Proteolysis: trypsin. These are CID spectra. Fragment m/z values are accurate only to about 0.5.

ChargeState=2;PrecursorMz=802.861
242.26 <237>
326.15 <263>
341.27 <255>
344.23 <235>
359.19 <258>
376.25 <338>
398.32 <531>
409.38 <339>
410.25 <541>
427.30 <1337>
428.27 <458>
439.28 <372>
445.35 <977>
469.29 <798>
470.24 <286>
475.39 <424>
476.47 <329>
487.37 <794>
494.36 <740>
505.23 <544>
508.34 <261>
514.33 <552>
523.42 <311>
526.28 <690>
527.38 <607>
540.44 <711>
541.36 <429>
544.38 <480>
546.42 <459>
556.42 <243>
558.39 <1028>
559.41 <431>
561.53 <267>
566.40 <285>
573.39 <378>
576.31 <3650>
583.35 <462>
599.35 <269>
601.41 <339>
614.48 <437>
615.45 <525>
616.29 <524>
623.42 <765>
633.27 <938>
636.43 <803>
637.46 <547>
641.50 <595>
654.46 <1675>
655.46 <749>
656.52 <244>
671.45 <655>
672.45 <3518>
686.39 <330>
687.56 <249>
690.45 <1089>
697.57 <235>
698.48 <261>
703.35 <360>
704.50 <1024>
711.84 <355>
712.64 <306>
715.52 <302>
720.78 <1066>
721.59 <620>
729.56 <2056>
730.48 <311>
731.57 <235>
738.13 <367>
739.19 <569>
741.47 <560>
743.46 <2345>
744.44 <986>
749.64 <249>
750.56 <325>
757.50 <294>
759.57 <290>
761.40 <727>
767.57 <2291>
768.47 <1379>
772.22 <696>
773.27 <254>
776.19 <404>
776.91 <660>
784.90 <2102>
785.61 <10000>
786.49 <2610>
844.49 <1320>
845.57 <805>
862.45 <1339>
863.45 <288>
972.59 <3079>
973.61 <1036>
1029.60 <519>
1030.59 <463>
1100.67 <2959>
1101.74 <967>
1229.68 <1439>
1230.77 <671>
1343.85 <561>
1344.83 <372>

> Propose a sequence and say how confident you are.
LREQSETQGAENNE [0.99]

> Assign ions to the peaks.
576.31: y5; 672.45: b12(2+); 972.59: b8; 1100.67: b10; 743.46: b6; 729.56: b13(2+); 1229.68: b11; 862.45: y8; 844.49: b7; 973.61: b8+i; 558.39: y5-18; 744.44: b6+i; 1101.74: b10+i; 633.27: y6; 845.57: b7+i; 761.40: y7; 1230.77: b11+i; 1343.85: b12; 505.23: y4; 1029.60: b9; 614.48: b5; 559.41: y5-18+i; 1344.83: b12+i; 376.25: y3; 715.52: a6; 863.45: y8+i; 359.19: y3-17; 242.26: a2

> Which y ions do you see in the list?
y3, y4, y5, y6, y7 and y8.